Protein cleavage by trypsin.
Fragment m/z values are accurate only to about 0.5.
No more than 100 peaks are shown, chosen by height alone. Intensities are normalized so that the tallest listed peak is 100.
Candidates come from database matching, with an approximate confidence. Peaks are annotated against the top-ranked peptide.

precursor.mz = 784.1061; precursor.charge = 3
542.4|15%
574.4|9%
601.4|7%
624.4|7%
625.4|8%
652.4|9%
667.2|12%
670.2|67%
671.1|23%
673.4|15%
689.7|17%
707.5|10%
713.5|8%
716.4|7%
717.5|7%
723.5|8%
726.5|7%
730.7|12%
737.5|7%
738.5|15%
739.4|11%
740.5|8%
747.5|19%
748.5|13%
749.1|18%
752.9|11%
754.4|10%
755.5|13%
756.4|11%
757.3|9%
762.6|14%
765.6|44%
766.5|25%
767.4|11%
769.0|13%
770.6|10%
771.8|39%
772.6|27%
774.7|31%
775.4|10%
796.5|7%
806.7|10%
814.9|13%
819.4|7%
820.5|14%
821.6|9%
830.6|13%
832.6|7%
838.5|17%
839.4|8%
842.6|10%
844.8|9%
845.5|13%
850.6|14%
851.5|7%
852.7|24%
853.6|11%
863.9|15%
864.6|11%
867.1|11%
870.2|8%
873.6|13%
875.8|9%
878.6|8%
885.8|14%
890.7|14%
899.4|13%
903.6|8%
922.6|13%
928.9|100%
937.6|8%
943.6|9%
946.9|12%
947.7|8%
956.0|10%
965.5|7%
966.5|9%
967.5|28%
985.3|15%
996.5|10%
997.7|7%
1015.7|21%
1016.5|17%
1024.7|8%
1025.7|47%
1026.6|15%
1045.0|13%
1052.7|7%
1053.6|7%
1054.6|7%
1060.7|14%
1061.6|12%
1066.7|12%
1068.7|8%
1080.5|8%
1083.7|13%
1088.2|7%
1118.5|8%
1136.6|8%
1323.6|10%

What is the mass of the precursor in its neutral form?
In daltons, 2349.296, from (m/z − 1.00728) × 3.

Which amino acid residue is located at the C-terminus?
K = lysine.

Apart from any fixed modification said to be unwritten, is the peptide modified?
No, none to report.

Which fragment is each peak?
y5 at 574.4 | b12-H2O²⁺ at 625.4 | y6 at 673.4 | y13²⁺ at 707.5 | b7 at 738.5 | y14²⁺ at 771.8 | y16²⁺ at 842.6 | y8 at 873.6 | y17²⁺ at 899.4 | b9 at 937.6 | y18²⁺ at 956.0 | b10 or y10-NH3 at 1066.7 | y10 at 1083.7

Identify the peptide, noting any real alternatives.
1. VINIINAAQENSPITVVQALDK (prob. 0.99)

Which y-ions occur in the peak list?
y5, y6, y8, y10, y13, y14, y16, y17 and y18.